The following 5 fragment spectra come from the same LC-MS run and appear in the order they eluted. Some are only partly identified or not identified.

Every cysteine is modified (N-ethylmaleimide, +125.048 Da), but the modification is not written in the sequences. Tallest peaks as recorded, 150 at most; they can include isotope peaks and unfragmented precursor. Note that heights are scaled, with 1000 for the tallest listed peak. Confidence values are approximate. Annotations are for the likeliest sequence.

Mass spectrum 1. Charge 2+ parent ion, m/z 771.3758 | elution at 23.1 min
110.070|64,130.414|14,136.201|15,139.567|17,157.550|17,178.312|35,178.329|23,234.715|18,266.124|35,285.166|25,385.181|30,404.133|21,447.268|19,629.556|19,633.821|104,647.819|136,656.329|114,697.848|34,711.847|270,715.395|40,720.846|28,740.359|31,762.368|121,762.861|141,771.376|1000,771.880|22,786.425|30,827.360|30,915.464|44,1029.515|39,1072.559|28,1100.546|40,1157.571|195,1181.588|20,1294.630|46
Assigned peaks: y3 +HQT (385.181) | y8 (827.360) | b2 +RQ (285.166) | b6 (715.395) | b7 +A (786.425) | b8 +E (915.464) | b9 +N (1029.515) | b10 +A (1100.546) | b11 +G (1157.571) | b12 +H (1294.630) | b12 2+ (647.819) | b13 2+ +Q (711.847) | a10 (1072.559) | prec-H2O 2+ (762.368) | prec-NH3 2+ (762.861) | prec 2+ (771.376) | internal-HQ (266.124) | immonium H (110.070) | prec 2+ 13C (771.880)
Candidates:
- RQPYAVAENAGHQT 0.99
PTMs: none; Formula: C65H100N22O22; Calculated monoisotopic mass: 1540.7383 Da

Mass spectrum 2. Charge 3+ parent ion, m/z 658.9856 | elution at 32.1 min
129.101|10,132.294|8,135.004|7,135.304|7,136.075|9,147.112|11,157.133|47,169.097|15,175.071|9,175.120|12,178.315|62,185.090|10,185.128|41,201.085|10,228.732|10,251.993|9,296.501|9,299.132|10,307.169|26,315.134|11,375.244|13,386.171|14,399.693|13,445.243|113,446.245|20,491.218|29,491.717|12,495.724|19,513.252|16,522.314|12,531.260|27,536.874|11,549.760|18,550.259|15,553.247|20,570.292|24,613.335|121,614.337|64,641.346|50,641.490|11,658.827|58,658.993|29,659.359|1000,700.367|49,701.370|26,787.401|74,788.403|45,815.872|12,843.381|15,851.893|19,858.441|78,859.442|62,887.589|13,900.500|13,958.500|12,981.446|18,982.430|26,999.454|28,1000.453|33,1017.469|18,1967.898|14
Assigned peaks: y1 +K (147.112) | y4 +PSN (445.243) | y6 +PA (613.335) | y6 2+ (307.169) | y7 +S (700.367) | y8 +S (787.401) | y9 +A (858.441) | b2 +AL (185.128) | b6 (570.292) | b9 +ADS (843.381) | b11 +SS (1017.469) | y1-H2O (129.101) | b11-H2O (999.454) | a2 (157.133) | internal-PA (169.097) | internal-SS (175.071) | internal-AEN (315.134) | internal-AENA (386.171) | y4 13C (446.245) | y6 13C (614.337) | y7 13C (701.370) | y8 13C (788.403) | y9 13C (859.442) | b11-H2O 13C (1000.453)
Candidates:
- ALAENAADSSSVASSPAPSNK via the M+1 peak 0.99
PTMs: none; Formula: C80H132N24O34; Calculated monoisotopic mass: 1972.9338 Da; Source protein: Ubinuclein middle domain-containing protein (FGENESH: predicted gene_1.498, A0A0K3C7K4)

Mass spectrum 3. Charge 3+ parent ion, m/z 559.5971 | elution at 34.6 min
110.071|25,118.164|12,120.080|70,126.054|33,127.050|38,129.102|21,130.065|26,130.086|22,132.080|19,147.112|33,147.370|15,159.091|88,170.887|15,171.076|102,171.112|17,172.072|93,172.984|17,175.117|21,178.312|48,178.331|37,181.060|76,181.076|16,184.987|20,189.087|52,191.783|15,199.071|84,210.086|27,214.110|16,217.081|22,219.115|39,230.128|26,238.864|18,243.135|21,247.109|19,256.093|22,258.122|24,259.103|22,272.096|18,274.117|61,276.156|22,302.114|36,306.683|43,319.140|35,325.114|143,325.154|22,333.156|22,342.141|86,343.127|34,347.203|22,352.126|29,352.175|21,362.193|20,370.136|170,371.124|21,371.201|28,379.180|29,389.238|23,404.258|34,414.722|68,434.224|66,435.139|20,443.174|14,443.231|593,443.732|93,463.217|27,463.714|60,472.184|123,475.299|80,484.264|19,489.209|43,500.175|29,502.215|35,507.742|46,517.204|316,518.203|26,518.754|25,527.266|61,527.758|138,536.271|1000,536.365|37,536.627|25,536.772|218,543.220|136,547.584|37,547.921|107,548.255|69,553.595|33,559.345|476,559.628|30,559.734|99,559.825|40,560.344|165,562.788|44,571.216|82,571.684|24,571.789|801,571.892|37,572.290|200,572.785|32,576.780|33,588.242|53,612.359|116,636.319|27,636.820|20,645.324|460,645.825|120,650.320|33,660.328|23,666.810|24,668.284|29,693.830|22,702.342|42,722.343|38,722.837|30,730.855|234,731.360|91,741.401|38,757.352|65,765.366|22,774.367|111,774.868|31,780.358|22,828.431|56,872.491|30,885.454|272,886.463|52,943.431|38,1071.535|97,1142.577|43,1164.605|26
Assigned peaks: y1 +K (147.112) | y3 +TR (404.258) | y4 +A (475.299) | y5 +H (612.359) | y5 2+ (306.683) | y6 +E (741.401) | y6 2+ (371.201) | y7 +S (828.431) | y7 2+ (414.722) | y8 +G (885.454) | y8 2+ (443.231) | y9 +W (1071.535) | y9 2+ (536.271) | y10 +A (1142.577) | y10 2+ (571.789) | y11 2+ +F (645.324) | y12 2+ +N (702.342) | y13 2+ +G (730.855) | y14 2+ +S (774.367) | b2 +ES (217.081) | y1-H2O (129.102) | y1-NH3 (130.086) | y8-H2O 2+ (434.224) | y9-H2O 2+ (527.266) | y9-NH3 2+ (527.758) | y10-H2O 2+ (562.788) | y11-H2O 2+ (636.319) | y12-NH3 2+ (693.830) | y13-NH3 2+ (722.343) | y14-H2O 2+ (765.366) | b2-H2O (199.071) | b3-H2O (256.093) | b4-H2O (370.136) | b4-NH3 (371.124) | b5-H2O (517.204) | b6-H2O (588.242) | a2 (189.087) | prec-H2O 3+ (553.595) | internal-GN (172.072) | internal-FA (219.115) | internal-AW-CO (230.128) | internal-AW (258.122) | internal-SGN (259.103) | internal-GNF (319.140) | internal-NFA (333.156) | immonium H (110.071) | immonium F (120.080) | immonium W (159.091) | y8 2+ 13C (443.732) | b5-H2O 13C (518.203) | y9 2+ 13C (536.772) | y10 2+ 13C (572.290) | y11-H2O 2+ 13C (636.820) | y11 2+ 13C (645.825) | y13 2+ 13C (731.360) | y14 2+ 13C (774.868) | y8 13C (886.463)
Candidates:
- ESGNFAWGSEHATRK 0.99
PTMs: none; Formula: C72H105N23O24; Calculated monoisotopic mass: 1675.7703 Da

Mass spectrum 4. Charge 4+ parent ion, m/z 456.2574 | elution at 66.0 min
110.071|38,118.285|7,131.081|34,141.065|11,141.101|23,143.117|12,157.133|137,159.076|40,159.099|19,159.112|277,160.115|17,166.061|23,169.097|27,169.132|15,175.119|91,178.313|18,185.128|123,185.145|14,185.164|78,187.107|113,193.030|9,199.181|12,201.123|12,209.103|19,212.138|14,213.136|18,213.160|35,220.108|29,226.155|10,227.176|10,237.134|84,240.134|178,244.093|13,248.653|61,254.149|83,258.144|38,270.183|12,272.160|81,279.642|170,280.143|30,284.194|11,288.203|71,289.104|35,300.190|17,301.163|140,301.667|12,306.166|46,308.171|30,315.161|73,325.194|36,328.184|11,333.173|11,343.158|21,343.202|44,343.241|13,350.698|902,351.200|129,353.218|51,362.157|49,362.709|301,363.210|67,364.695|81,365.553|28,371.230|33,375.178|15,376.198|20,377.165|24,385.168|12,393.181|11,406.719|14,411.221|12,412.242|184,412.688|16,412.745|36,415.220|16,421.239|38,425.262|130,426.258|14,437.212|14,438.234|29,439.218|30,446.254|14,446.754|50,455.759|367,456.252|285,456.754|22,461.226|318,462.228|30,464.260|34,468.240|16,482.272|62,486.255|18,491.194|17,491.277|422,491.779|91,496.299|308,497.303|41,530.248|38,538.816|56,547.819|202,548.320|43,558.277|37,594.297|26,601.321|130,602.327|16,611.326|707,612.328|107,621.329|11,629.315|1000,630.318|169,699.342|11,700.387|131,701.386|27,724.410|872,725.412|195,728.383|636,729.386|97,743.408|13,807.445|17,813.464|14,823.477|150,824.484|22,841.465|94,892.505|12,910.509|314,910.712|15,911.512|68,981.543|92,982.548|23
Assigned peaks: y1 +R (175.119) | y2 +L (288.203) | y3 +H (425.262) | y3 2+ (213.136) | y4 +A (496.299) | y4 2+ (248.653) | y5 +D (611.326) | y5 2+ (306.166) | y6 +L (724.410) | y6 2+ (362.709) | y7 +V (823.477) | y7 2+ (412.242) | y8 +S (910.509) | y9 +A (981.543) | y9 2+ (491.277) | y10 2+ +L (547.819) | b2 +VH (237.134) | b3 +A (308.171) | b4 +H[+15.9949] (461.226) | b5 +P (558.277) | b5 2+ (279.642) | b6 +A (629.315) | b6 2+ (315.161) | b7 +V (728.383) | b7 2+ (364.695) | b8 +L (841.465) | b8 2+ (421.239) | y5-NH3 (594.297) | y8-H2O (892.505) | y8-H2O 2+ (446.754) | y9-H2O 2+ (482.272) | y10-H2O 2+ (538.816) | a6 (601.321) | a7 (700.387) | prec 2+ (911.512) | internal-AS-CO (131.081) | internal-AS-H2O (141.065) | internal-PA-CO (141.101) | internal-LA-CO (157.133) | internal-AS (159.076) | internal-SV-CO (159.112) | internal-PA (169.097) | internal-LA (185.128) | internal-VL-CO (185.164) | internal-SV (187.107) | internal-HA (209.103) | internal-VL (213.160) | internal-ASV-H2O (240.134) | internal-LAS-H2O (254.149) | internal-ASV (258.144) | internal-LAS (272.160) | internal-SVL (300.190) | internal-VLD (328.184) | internal-HAH[+15.9949] (362.157) | internal-VLAS (371.230) | internal-SVLD (415.220) | internal-LDAH (437.212) | immonium H (110.071) | internal-SV-CO 13C (160.115) | b5 2+ 13C (280.143) | y6 2+ 13C (363.210) | y7 2+ 13C (412.745) | b4 13C (462.228) | y9 2+ 13C (491.779) | y4 13C (497.303) | y10 2+ 13C (548.320) | a6 13C (602.327) | y5 13C (612.328) | b6 13C (630.318) | a7 13C (701.386) | y6 13C (725.412) | b7 13C (729.386) | y7 13C (824.484) | y9 13C (982.548)
Candidates:
- VHAH[+15.9949]PAVLASVLDAHLR 0.90
PTMs: oxidation on H4; Formula: C81H132N26O22; Calculated monoisotopic mass: 1821.0010 Da

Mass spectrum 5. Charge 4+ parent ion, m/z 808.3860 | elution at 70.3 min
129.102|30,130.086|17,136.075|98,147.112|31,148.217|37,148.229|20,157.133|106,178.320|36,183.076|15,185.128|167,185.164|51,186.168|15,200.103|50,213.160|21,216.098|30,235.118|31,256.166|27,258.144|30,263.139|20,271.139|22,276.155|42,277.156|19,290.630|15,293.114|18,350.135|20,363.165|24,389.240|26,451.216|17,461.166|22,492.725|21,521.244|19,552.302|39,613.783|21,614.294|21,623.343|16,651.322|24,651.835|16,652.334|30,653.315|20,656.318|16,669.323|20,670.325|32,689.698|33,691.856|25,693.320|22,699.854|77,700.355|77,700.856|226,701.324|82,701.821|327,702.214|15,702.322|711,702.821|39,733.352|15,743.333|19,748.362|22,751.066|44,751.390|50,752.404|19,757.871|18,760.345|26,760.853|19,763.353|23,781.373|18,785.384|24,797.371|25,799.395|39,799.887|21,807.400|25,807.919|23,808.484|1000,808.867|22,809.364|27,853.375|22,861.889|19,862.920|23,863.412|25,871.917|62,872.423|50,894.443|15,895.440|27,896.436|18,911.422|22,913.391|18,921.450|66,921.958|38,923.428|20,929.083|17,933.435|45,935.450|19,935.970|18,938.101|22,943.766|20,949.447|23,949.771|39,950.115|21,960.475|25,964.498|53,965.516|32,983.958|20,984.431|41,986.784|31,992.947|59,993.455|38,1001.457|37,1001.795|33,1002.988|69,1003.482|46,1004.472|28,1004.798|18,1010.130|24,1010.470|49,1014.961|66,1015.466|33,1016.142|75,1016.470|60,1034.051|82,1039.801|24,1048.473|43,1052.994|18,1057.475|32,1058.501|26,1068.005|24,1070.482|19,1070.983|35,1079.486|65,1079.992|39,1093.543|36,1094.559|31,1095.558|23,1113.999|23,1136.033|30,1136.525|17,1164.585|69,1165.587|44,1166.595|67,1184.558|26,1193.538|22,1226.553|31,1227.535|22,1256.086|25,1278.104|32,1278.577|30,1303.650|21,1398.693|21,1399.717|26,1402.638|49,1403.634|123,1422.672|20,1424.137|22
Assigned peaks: y1 +K (147.112) | y2 +E (276.155) | y3 +I (389.240) | y4 +Y (552.302) | y5 +A (623.343) | y7 +GA (751.390) | y10 +GGV (964.498) | y11 +E (1093.543) | y12 +A (1164.585) | y13 2+ +H (651.322) | y14 +P (1398.693) | y14 2+ (699.854) | y17 2+ +ETN (871.917) | y18 2+ +V (921.450) | y19 2+ +Y (1002.988) | y20 2+ +E[+23.9581] (1079.486) | y21 2+ +L (1136.033) | y24 2+ +GLN (1278.104) | y26 2+ +YE (1424.137) | y28 3+ +AQ (1016.142) | y29 3+ +A (1039.801) | b2 +IA (185.128) | b3 +A (256.166) | b7 (733.352) | b9 +LN (960.475) | b11 +LE[+23.9581] (1226.553) | y1-H2O (129.102) | y1-NH3 (130.086) | y2-H2O (258.144) | y15-NH3 2+ (748.362) | y17-H2O 2+ (862.920) | y20-H2O 2+ (1070.482) | y20-NH3 2+ (1070.983) | y22-NH3 2+ (1184.558) | a2 (157.133) | internal-GAA (200.103) | internal-AAQ (271.139) | internal-YEG (350.135) | internal-AQY (363.165) | immonium Y (136.075) | y2 13C (277.156) | y14 2+ 13C (700.355) | y17 2+ 13C (872.423) | y18 2+ 13C (921.958) | y19 2+ 13C (1003.482) | y28 3+ 13C (1016.470) | y20 2+ 13C (1079.992) | y21 2+ 13C (1136.525) | y12 13C (1165.587)
Candidates:
- IAAQYEGLNLEYVETNPHAEGGVGAAYIEK and an aluminium ion in place of three protons (+23.958 Da), position not fixed by the fragments 0.45
- IAAQYEGLNLEYVETNPHAEGGVGAAYLEK with an aluminium ion in place of three protons (+23.958 Da) (unlocalised) 0.45

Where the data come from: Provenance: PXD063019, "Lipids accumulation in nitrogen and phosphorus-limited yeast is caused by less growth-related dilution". Species listed for the study: Yarrowia lipolytica and Rhodotorula toruloides. Experimental condition: strain: IFO0880; material: cells; method: label-free data-dependent acquisition, Orbitrap Fusion Lumos. Enzymatic digestion was performed using trypsin. Ion dissociation was performed by HCD.